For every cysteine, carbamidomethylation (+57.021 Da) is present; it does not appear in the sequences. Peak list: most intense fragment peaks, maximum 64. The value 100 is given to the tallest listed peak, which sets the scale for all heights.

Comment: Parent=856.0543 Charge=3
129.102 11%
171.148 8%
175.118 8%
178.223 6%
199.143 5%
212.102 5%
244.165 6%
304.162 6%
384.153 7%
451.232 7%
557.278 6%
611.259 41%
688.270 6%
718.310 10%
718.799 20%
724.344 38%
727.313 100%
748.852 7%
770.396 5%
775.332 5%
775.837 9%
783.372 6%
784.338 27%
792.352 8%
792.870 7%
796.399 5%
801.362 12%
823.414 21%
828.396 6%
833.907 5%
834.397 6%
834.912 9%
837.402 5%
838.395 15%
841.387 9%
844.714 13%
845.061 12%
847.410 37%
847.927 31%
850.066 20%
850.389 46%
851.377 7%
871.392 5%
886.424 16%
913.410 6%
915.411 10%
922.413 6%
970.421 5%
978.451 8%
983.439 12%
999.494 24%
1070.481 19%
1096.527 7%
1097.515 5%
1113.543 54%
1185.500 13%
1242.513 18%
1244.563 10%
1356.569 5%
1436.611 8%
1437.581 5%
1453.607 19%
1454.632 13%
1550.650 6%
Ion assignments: 171.148 a2; 175.118 y1; 199.143 b2; 212.102 int(NP); 304.162 y2; 384.153 int(PNGD); 451.232 y3; 557.278 b10++; 611.259 y4; 718.310 y12-H2O++; 718.799 y12-NH3++; 724.344 y5; 727.313 y12++; 748.852 b14++; 775.332 y13-H2O++; 775.837 y13-NH3++; 783.372 b15-H2O++; 784.338 y13++; 792.352 b15++; 823.414 y6; 850.066 prec-H2O+++; 850.389 prec-NH3+++; 886.424 b8; 913.410 b17-NH3++; 978.451 b18++; 983.439 y7; 999.494 b9; 1070.481 y8; 1096.527 b10-NH3; 1113.543 b10; 1185.500 y9; 1242.513 y10; 1356.569 y11; 1436.611 y12-NH3; 1453.607 y12; 1550.650 y13-NH3
Plausible peptides:
  VVKEGDEEINPNGDSCVICFER [0.99]
Molecular formula: C106H168N30O40S2
Monoisotopic mass: 2565.1476 Da
Precursor error: -2.5 ppm
Share of listed intensity explained: 69%
Order not fixed by the main ion series: K3-E8

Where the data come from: Sample details: run type: standard. These are HCD spectra. Sample: chemically synthesised peptides.